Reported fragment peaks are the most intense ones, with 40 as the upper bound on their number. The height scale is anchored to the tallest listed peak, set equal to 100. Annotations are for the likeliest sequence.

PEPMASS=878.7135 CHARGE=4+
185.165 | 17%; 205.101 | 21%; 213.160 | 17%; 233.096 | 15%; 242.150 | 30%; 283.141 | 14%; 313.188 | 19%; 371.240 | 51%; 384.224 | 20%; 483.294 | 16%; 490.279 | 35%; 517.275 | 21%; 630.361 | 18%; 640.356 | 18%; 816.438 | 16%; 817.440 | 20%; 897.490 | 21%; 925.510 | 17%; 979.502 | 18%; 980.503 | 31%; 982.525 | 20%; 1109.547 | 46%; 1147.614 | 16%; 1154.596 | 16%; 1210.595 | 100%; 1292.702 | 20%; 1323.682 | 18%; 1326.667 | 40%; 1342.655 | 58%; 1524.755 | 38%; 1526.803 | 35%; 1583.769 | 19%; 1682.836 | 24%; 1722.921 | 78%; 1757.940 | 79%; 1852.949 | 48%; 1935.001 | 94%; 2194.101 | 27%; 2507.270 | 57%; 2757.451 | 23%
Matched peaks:
| m/z | ion |
|---|---|
| 1326.67 | y11 |
| 1583.77 | y13 |
| 1682.84 | y14 |
| 1852.95 | y16 |
| 2507.27 | y22 |
| 213.16 | b2 |
| 1526.80 | b29++ |
| 185.17 | a2 |
Rank 1: VLTPATTAHLPSLDELGLVEQPPATEEELRER
Conf.: probable
Modifications: none; Mass error: +1.2 ppm; Bonds covered: 7 of 31; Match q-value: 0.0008; Protein's organism: Streptomyces rimosus

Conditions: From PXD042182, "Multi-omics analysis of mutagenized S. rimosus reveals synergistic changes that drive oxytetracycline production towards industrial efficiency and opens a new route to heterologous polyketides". Species sampled: Streptomyces rimosus subsp. rimosus. Conditions of this sample: material: cells. Proteolysis was carried out with trypsin. Spectrometer: Q Exactive HF. Multiply charged fragments may be listed at their singly charged m/z, since the data were charge-deconvoluted.